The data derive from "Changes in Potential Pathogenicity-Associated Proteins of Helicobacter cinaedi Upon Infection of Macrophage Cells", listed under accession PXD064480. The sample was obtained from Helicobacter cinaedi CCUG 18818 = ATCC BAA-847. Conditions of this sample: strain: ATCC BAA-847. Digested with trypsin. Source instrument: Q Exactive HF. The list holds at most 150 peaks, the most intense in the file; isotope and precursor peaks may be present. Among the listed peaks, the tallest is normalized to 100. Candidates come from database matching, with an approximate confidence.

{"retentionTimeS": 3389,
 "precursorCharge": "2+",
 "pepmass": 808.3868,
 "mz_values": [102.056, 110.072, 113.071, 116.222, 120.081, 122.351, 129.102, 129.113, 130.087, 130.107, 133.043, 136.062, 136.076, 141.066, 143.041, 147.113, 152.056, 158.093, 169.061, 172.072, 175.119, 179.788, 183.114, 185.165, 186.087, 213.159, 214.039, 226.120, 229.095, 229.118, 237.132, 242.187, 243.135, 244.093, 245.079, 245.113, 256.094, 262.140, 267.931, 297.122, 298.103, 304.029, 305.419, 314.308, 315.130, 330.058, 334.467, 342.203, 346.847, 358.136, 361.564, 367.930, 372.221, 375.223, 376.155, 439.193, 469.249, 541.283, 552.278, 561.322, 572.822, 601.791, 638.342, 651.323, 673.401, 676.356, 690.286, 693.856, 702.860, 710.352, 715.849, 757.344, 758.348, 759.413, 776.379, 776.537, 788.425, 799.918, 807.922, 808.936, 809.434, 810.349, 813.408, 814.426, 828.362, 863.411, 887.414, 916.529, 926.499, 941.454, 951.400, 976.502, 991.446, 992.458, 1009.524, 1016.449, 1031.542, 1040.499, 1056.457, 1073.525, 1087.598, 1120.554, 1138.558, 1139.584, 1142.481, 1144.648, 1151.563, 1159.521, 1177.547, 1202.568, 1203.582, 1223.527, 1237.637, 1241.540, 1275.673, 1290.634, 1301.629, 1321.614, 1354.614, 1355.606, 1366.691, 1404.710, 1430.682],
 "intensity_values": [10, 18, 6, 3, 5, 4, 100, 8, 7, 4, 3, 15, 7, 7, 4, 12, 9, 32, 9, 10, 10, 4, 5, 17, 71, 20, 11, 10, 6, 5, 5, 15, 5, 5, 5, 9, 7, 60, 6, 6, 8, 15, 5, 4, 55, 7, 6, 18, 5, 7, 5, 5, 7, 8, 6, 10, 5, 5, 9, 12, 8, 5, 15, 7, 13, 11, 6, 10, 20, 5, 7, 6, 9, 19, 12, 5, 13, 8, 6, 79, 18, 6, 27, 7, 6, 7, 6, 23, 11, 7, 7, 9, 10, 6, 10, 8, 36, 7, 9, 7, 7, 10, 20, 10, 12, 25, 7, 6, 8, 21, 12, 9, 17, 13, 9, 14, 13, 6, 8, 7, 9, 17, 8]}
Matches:
1. NAEVEM[Oxidation]IHDSVIKD [confident, 99%]
Modified residues: oxidation on M6
Intensity explained: 38%
Backbone bonds with an ion: 11 of 13
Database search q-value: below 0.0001
Organism: Helicobacter cinaedi
Neutral mass: 1614.759 Da
Order not shown by the fragments: N1-A2, K13-D14
Interpreted peaks: immonium E 102.056 | immonium H 110.072 | a2 158.093 | b2-NH3 169.061 | b2 186.087 | y2-NH3 245.113 | y2 262.140 | b3-H2O 297.122 | b3-NH3 298.103 | b3 315.130 | y3 375.223 | internal VEM[Oxidation] 376.155 | internal HDSV 439.193 | y5 561.322 | y10 2+ 601.791 | y11 2+ 651.323 | y6 676.356 | b6 690.286 | y12 2+ 715.849 | y7 813.408 | y8 926.499 | b9-CH4SO 991.446 | b9-CH4SO M+1 992.458 | y9-CH4SO 1009.524 | y9 1073.525 | b10 1142.481 | b11-CH4SO 1177.547 | y10 1202.568 | y10 M+1 1203.582 | b11-H2O 1223.527 | y11-CH4SO 1237.637 | b11 1241.540 | b12-CH4SO 1290.634 | y11 1301.629 | b12 1354.614 | b12 M+1 1355.606 | y12-CH4SO 1366.691 | y12 1430.682
Likely interfering peptide: VLEMLDKDKEIQR, charge 2, m/z 808.94; its peaks: y1 175.119 | b2 213.159 | b3 342.203 | y5 673.401 | y6 788.425 | y8 1031.542 | y10 1275.673 | y11 1404.710